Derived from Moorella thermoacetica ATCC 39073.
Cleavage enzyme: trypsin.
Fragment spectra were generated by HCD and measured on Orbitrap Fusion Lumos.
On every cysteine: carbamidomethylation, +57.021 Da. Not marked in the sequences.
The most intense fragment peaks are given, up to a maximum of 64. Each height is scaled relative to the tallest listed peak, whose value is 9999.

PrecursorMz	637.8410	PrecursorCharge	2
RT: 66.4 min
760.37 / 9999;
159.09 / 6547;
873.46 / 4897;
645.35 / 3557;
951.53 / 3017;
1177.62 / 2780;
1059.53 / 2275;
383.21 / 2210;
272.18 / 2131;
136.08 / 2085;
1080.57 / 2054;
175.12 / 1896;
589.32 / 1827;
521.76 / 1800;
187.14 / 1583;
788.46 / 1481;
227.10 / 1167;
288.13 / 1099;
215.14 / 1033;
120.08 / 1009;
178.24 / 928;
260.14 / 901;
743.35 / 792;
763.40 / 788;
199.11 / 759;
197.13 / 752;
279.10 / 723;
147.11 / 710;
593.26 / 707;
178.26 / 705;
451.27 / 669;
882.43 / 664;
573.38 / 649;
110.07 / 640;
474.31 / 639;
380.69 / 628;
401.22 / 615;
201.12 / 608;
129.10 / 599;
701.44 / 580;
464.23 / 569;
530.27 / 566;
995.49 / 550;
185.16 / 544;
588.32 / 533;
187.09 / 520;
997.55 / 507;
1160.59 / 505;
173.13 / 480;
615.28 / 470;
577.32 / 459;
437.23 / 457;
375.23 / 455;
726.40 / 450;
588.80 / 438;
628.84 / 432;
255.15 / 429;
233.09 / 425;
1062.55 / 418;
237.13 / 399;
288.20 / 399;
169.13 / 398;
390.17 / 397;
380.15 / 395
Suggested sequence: PPEYSQVVISR
Posterior probability: 0.99
Mods: none; Calculated mass: 1273.6667 Da; Mass error: +0.6 ppm; Matched intensity: 25%; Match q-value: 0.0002
Assigned peaks:
136.08	Imm-Y
175.12	y1
375.23	y3
380.15	int. EYS
390.17	int. PEY
474.31	y4
573.38	y5
589.32	y10^2
628.84	precursor-18^2
701.44	y6
788.46	y7
882.43	b8-18
951.53	y8
1062.55	y9-18
1080.57	y9
1160.59	y10-17
1177.62	y10